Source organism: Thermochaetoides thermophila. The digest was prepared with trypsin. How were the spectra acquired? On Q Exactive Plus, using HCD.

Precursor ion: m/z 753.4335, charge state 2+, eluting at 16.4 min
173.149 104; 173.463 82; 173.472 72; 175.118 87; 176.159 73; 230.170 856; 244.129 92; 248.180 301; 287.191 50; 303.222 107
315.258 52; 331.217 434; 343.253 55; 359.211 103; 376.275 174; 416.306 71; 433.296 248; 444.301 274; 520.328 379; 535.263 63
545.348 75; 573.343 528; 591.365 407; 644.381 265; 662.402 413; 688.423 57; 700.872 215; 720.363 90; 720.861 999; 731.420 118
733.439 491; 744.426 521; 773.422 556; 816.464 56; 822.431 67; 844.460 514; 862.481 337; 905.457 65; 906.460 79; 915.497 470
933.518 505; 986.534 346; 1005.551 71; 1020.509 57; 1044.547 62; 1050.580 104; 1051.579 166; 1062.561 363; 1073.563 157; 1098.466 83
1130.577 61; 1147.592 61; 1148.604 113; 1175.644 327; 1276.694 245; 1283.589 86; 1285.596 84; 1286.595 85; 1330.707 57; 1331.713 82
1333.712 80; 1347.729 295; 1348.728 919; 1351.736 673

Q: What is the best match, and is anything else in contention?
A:
* (tmt)-TLEAEAAASGK(tmt), very strong, 99%

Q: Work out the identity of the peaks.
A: y1+ = 376.275, y2+ = 433.296, y3+ = 520.328, y4+ = 591.365, y5+ = 662.402, y6+ = 733.439, y7+ = 862.481, y8+ = 933.518, y9+ = 1062.561, y10+ = 1175.644, b1+ = 331.217, b2+ = 444.301, b3+ = 573.343, b4+ = 644.381, b5+ = 773.422, b6+ = 844.460, b7+ = 915.497, b8+ = 986.534, b9+ = 1073.563, b10+ = 1130.577, y9-H2O+ = 1044.547, a1+ = 303.222, a2+ = 416.306, a3+ = 545.348, a6+ = 816.464, parent-H2O++ = 744.426, cleaved tag = 230.170

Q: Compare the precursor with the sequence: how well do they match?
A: Taking 753.4324 as the calculated m/z, the error equals +1.4 ppm.

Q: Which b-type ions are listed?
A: b1, b2, b3, b4, b5, b6, b7, b8, b9 and b10.

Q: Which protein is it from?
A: Uncharacterized protein (CTHT_0006440, G0RYE8, Chaetomium thermophilum), residues 252 to 262.